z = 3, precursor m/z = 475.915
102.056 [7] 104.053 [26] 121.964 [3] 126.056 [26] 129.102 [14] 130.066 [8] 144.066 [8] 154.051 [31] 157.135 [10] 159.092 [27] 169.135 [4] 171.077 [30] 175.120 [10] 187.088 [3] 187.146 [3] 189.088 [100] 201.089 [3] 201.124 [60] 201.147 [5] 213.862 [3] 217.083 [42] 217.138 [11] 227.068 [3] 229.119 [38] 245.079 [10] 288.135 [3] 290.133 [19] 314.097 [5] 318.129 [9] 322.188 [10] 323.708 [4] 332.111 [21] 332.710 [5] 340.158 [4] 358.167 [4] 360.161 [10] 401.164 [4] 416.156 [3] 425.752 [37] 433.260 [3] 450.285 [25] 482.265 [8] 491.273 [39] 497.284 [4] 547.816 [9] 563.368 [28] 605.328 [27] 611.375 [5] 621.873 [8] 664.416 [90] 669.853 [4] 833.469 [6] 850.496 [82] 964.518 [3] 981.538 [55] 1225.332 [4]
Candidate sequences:
#1 SEDIMWTIKFR (99%)
Molecular formula: C65H100N16O18S | Theoretical neutral mass: 1424.7122 Da | Intensity explained: 81% | Observed mass: 1424.723 Da | Order not fixed by the main ion series: none
Labelled peaks:
102.056 [7](immonium E) 104.053 [26](immonium M) 121.964 [3](n/a) 126.056 [26](n/a) 129.102 [14](n/a) 130.066 [8](n/a) 144.066 [8](n/a) 154.051 [31](n/a) 157.135 [10](n/a) 159.092 [27](immonium W) 169.135 [4](n/a) 171.077 [30](n/a) 175.120 [10](y1) 187.088 [3](n/a) 187.146 [3](n/a) 189.088 [100](a2) 201.089 [3](n/a) 201.124 [60](int(DI-CO)) 201.147 [5](n/a) 213.862 [3](n/a) 217.083 [42](b2) 217.138 [11](n/a) 227.068 [3](int(ED-H2O)) 229.119 [38](int(DI)) 245.079 [10](int(ED)) 288.135 [3](int(WT)) 290.133 [19](int(MW-CO)) 314.097 [5](b3-H2O) 318.129 [9](int(MW)) 322.188 [10](y2) 323.708 [4](y5-H2O++) 332.111 [21](b3) 332.710 [5](y5++) 340.158 [4](n/a) 358.167 [4](n/a) 360.161 [10](int(DIM)) 401.164 [4](n/a) 416.156 [3](n/a) 425.752 [37](y6++) 433.260 [3](y3-NH3) 450.285 [25](y3) 482.265 [8](y7-H2O++) 491.273 [39](y7++) 497.284 [4](n/a) 547.816 [9](y8++) 563.368 [28](y4) 605.328 [27](y9++) 611.375 [5](n/a) 621.873 [8](n/a) 664.416 [90](y5) 669.853 [4](y10++) 833.469 [6](y6-NH3) 850.496 [82](y6) 964.518 [3](y7-NH3) 981.538 [55](y7) 1225.332 [4](n/a)

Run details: Origin (species): Desulfofundulus sp. TPOSR. Experimental condition: strain: TPOSR (DSM 110707); genome: GCF_011393055.1; material: cells; treatment: lactate (20 mM) as electron donor; time: mid-exponential phase. Protein digestion was performed with trypsin. MS2 spectra: HCD, acquired on Orbitrap Exploris 480.